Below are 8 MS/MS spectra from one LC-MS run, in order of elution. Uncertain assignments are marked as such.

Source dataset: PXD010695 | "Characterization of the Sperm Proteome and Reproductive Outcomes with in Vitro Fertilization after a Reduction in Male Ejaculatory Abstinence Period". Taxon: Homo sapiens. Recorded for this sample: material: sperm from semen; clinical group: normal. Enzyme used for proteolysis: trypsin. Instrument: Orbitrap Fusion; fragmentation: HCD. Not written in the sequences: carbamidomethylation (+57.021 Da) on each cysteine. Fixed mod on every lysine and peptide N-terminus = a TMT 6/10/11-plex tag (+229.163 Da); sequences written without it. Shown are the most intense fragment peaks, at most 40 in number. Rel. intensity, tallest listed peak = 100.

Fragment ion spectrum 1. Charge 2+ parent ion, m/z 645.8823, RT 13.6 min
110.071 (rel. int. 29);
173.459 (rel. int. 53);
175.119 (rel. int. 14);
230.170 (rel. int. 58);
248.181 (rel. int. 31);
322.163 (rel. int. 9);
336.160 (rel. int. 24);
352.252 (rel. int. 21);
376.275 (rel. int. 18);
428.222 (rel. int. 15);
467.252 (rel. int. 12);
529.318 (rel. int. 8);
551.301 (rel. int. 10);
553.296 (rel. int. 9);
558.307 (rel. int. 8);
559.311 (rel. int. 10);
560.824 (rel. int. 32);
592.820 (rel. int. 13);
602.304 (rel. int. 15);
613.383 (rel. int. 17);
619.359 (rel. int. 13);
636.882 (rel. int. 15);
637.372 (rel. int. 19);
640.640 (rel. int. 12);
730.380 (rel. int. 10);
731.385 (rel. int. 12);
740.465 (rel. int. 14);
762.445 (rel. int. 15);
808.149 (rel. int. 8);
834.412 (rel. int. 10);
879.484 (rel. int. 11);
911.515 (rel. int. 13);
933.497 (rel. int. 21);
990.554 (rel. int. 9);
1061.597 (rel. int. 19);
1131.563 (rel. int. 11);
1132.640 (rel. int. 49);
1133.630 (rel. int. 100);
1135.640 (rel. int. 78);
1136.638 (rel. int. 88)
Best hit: AVEHINK and a sodium ion in place of a proton (+21.982 Da), position not fixed by the fragments
Posterior probability: 25%
Runners-up: none
Neutral mass: 1289.750 Da
Fragment matches: 230.170 (intact tag), 110.071 (imm H), 637.372 (precursor-NH3++), 376.275 (y1+), 636.882 (precursor-H2O++), 740.465 (y4+), 551.301 (b3+), 990.554 (y6+)

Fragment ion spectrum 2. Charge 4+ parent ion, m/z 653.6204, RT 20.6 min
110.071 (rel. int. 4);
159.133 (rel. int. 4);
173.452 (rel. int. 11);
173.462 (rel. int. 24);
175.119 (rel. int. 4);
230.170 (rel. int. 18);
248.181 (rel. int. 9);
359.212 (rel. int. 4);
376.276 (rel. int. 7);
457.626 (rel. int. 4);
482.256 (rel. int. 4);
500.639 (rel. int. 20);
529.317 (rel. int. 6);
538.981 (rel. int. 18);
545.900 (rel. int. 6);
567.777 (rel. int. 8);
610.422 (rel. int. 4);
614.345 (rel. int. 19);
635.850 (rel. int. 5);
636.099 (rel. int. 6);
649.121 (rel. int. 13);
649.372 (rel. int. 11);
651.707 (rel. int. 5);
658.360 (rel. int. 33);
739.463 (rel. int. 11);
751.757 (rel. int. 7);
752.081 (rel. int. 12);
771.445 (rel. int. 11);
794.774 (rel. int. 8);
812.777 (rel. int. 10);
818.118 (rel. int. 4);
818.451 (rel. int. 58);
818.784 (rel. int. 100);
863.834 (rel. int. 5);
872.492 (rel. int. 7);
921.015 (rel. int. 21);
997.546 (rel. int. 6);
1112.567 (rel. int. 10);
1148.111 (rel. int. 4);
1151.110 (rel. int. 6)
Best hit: unidentified
Neutral mass: 2610.452 Da

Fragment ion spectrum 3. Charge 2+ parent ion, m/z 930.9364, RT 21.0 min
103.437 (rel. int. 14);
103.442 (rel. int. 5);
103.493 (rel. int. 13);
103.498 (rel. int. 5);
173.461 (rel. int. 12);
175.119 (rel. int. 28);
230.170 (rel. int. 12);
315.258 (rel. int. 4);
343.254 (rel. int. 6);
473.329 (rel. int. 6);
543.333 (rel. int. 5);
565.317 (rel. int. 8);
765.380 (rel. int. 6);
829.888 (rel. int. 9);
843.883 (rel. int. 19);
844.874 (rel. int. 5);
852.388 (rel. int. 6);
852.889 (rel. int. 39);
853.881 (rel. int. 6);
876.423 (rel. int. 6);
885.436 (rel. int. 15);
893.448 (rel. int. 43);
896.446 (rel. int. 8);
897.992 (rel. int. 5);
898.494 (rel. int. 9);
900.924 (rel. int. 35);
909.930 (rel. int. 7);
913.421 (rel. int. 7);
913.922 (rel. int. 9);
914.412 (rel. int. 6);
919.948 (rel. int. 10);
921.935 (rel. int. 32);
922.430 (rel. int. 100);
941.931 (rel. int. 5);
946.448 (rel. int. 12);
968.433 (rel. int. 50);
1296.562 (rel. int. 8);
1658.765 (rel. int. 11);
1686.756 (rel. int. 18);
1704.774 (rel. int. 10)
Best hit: LAECQDQLQGYER with a sodium ion in place of a proton (+21.982 Da) (unlocalised)
Posterior probability: 40%
Runners-up: none
Neutral mass: 1859.858 Da
Fragment matches: 922.430 (precursor-NH3++), 968.433 (b6+), 893.448 (y7+), 921.935 (precursor-H2O++), 175.119 (y1+), 1686.756 (b12+), 230.170 (intact tag), 1658.765 (a12+), 565.317 (b3+), 1296.562 (y10+), 343.254 (b1+), 876.423 (y7-NH3+), 765.380 (y6+), 315.258 (a1+)

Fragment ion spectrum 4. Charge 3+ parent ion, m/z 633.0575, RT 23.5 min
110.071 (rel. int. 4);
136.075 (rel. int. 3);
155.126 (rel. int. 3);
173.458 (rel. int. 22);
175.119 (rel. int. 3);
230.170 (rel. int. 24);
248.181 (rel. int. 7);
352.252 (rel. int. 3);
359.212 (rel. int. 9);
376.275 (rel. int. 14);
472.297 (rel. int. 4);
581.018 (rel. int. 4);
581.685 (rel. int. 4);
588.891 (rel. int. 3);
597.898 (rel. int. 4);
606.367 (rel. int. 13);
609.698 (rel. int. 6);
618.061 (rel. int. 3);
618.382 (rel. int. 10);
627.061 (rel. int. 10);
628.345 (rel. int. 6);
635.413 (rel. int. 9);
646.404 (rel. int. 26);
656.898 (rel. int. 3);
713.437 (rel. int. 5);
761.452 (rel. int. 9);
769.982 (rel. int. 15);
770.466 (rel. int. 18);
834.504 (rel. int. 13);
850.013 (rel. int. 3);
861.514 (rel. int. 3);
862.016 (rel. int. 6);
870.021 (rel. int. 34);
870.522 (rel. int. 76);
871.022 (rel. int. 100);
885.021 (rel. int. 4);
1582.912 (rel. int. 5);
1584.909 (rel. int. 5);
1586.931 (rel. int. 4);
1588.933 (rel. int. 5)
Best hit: EIIVIKDTEK plus a sodium ion in place of a proton (+21.982 Da), site not determined
Posterior probability: 90%
Runners-up: none
Neutral mass: 1896.151 Da
Fragment matches: 646.404 (b7++), 230.170 (intact tag), 769.982 (y9++), 376.275 (y1+), 606.367 (y3+), 627.061 (precursor-H2O+++), 761.452 (b9++), 359.212 (b1+), 713.437 (y8++), 472.297 (b2+), 656.898 (y7++)

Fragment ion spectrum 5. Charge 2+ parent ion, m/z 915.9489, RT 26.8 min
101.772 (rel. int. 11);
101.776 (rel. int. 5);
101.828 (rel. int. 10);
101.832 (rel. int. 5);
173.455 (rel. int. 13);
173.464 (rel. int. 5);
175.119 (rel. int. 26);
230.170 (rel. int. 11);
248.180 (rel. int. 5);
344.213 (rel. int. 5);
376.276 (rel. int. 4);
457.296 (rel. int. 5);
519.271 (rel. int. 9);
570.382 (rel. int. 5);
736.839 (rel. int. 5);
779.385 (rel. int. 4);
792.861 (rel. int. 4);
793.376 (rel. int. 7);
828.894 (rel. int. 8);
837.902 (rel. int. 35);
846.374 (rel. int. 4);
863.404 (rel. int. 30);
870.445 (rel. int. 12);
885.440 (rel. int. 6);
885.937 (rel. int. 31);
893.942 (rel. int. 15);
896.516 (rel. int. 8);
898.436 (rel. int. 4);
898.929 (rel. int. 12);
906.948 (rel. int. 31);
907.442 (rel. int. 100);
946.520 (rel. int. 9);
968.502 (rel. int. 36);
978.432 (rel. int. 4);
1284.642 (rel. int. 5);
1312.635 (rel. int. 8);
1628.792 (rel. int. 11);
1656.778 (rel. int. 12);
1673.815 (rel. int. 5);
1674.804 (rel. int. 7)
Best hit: NLLFNDNTECLAR, carrying a sodium ion in place of a proton (+21.982 Da) at an undetermined site
Posterior probability: 90%
Runners-up: none
Neutral mass: 1829.883 Da
Fragment matches: 907.442 (precursor-NH3++), 968.502 (b6+), 906.948 (precursor-H2O++), 863.404 (y7+), 175.119 (y1+), 1656.778 (b12+), 230.170 (intact tag), 1628.792 (a12+), 519.271 (y4+), 1312.635 (b9+), 344.213 (b1+), 1284.642 (a9+), 457.296 (b2+), 570.382 (b3+), 846.374 (y7-NH3+)

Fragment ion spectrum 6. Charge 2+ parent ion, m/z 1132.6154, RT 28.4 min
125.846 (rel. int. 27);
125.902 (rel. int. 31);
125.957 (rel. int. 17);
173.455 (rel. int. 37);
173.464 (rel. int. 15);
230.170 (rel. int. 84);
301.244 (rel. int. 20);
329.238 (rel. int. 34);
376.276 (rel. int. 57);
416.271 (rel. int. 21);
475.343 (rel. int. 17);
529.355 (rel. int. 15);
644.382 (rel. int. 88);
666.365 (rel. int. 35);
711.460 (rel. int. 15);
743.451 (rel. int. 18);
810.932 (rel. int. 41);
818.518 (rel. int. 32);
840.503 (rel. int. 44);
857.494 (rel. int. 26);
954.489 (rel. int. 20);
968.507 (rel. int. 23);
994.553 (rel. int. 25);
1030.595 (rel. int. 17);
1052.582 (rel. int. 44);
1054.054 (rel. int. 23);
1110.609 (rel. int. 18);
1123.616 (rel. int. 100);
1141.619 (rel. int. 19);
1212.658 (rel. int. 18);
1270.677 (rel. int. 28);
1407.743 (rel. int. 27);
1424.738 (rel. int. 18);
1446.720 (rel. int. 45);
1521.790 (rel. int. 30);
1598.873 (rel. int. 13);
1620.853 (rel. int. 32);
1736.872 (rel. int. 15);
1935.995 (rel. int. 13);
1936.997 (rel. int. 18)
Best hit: VSLDVNHFAPDELTVK with a sodium ion in place of a proton (+21.982 Da) (unlocalised)
Posterior probability: 90%
Runners-up: none
Neutral mass: 2263.216 Da
Fragment matches: 1123.616 (y8+), 644.382 (b4+), 230.170 (intact tag), 376.276 (y1+), 1446.720 (b11+), 1052.582 (y7+), 810.932 (y12++), 329.238 (b1+), 818.518 (y5+), 1620.853 (y12+), 1521.790 (y11+), 1270.677 (y9+), 1407.743 (y10+), 857.494 (b6+), 994.553 (b7+), 968.507 (y15++), 416.271 (b2+), 301.244 (a1+), 1141.619 (b8+), 1936.997 (y15+ 13C), 1212.658 (b9+), 743.451 (b5+), 475.343 (y2+), 529.355 (b3+), 1935.995 (y15+)

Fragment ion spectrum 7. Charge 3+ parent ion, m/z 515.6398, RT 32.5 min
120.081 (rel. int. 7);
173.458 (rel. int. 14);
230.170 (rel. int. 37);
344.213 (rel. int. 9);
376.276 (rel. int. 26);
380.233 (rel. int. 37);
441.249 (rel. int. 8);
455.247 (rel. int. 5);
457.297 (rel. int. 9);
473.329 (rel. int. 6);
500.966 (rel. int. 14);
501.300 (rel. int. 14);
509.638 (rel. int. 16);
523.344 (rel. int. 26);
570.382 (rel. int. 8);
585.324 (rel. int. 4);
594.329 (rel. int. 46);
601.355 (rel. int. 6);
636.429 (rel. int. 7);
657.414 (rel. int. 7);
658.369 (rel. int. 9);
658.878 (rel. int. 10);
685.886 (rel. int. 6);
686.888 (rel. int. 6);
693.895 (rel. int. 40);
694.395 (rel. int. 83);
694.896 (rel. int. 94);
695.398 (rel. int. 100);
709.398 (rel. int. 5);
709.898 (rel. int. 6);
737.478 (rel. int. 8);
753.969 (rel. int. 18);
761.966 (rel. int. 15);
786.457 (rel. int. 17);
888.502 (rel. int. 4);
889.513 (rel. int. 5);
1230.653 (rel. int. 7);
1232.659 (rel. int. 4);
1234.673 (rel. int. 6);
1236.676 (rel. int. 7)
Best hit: NLLSETIFK with a sodium ion in place of a proton (+21.982 Da); the site is not settled
Posterior probability: 90%
Runners-up: none
Neutral mass: 1543.898 Da
Fragment matches: 230.170 (intact tag), 376.276 (y1+), 523.344 (y2+), 509.638 (precursor-H2O+++), 457.297 (b2+), 344.213 (b1+), 737.478 (y4+), 570.382 (b3+), 636.429 (y3+), 657.414 (b4+), 120.081 (imm F), 601.355 (y8++), 888.502 (y5+)

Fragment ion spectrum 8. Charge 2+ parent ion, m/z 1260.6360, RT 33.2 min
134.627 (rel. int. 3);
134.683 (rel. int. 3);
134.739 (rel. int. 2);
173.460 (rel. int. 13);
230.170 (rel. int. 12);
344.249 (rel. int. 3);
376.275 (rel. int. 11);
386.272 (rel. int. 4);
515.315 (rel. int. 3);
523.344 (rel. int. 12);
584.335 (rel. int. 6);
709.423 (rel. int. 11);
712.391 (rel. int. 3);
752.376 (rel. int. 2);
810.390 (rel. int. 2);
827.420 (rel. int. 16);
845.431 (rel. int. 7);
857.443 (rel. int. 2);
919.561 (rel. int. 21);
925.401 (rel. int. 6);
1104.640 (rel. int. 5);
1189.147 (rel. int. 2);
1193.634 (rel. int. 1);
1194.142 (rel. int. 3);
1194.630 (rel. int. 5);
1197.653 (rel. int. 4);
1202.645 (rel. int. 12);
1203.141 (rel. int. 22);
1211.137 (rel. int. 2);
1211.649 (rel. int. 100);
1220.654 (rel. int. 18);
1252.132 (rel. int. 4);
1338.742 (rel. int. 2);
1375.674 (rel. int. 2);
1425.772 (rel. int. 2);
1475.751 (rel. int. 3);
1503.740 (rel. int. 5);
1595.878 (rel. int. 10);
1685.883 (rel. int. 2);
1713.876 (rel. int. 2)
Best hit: RES[Phospho]QDGLSSFGQPLWFK
Posterior probability: 99%
Runners-up: none
Chemical formula: C106[13C]8H173N26[15N]2O34P
Theoretical neutral mass: 2519.2616 Da
Mass error: -1.6 ppm
Matched intensity: 69%
Neutral mass: 2519.257 Da
Fragment matches: 1211.649 (precursor-H3PO4++), 919.561 (y5+), 827.420 (b5-H3PO4+), 523.344 (y2+), 230.170 (intact tag), 376.275 (y1+), 709.423 (y3+), 1595.878 (y12+), 584.335 (b3-H3PO4+), 925.401 (b5+), 1503.740 (b12-H3PO4+), 1104.640 (y7+), 386.272 (b1+), 1252.132 (precursor-NH3++), 515.315 (b2+), 712.391 (b4-H3PO4+), 752.376 (b12-H3PO4++), 1425.772 (y10+), 1713.876 (b14-H3PO4+), 857.443 (b14-H3PO4++), 1338.742 (y9+), 1375.674 (b11-H3PO4+)